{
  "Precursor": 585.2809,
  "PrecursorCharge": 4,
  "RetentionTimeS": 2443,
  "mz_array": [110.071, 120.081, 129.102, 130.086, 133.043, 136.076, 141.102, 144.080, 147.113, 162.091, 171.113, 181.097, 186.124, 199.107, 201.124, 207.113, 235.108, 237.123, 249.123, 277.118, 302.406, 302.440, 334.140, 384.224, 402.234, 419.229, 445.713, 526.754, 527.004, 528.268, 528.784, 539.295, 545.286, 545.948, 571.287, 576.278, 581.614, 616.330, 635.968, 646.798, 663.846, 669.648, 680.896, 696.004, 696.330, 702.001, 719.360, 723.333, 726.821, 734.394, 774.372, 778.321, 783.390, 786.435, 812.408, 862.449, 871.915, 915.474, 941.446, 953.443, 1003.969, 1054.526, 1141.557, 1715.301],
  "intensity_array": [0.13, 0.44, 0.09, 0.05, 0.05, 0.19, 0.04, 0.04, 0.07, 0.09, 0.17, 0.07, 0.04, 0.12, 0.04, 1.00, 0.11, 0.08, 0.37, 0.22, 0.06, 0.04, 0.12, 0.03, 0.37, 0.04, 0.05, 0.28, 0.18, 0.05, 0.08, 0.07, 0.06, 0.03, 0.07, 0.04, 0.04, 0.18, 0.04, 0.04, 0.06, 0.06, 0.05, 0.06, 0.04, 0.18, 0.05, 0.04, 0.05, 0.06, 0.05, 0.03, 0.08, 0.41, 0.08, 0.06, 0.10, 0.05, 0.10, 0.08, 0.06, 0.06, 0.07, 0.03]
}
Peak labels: 147.113 y1 +K; 402.234 y4 +PGT; 539.295 y5 +H; 812.408 y7 +C[Carbamidomethyl]L; 941.446 y8 +E; 1054.526 y9 +L; 1141.557 y10 +S; 571.287 y10++; 663.846 y11++ +K[Carbamidomethyl]; 528.268 y13+++ +QQ; 871.915 y14++ +C[Carbamidomethyl]; 581.614 y14+++; 953.443 y15++ +Y; 635.968 y15+++; 1003.969 y16++ +T; 669.648 y16+++; 702.001 y17+++ +P; 526.754 y17++++; 235.108 b2 +SF; 129.102 y1-H2O; 130.086 y1-NH3; 384.224 y4-H2O; 719.360 y12-NH3++; 783.390 y13-NH3++; 207.113 a2; 171.113 internal PT-CO; 181.097 internal PT-H2O; 199.107 internal PT; 201.124 internal SL; 778.321 internal PTYC[Carbamidomethyl]QQ; 110.071 immonium H; 120.081 immonium F; 133.043 immonium C(cam); 136.076 immonium Y; 527.004 y17++++ iso1
Rank 1: SFPTYC[Carbamidomethyl]QQK[Carbamidomethyl]SLEC[Carbamidomethyl]LHPGTK
Probability: 0.90
Alternatives: none found
Calculated mass: 2337.0882 Da | Precursor mass error: +2.7 ppm | Share of listed intensity explained: 65% | Backbone bonds with an ion: 13 of 18 | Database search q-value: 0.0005 | From protein: Complement factor I (CFI, P05156) | Position in protein: 81-99

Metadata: The origin of the sample is Homo sapiens. Sample conditions: material: synovial fluid; clinical group: knee osteoarthritis. Proteolysis was carried out with trypsin. The measurements used Q Exactive HF-X as the mass spectrometer and HCD for fragmentation.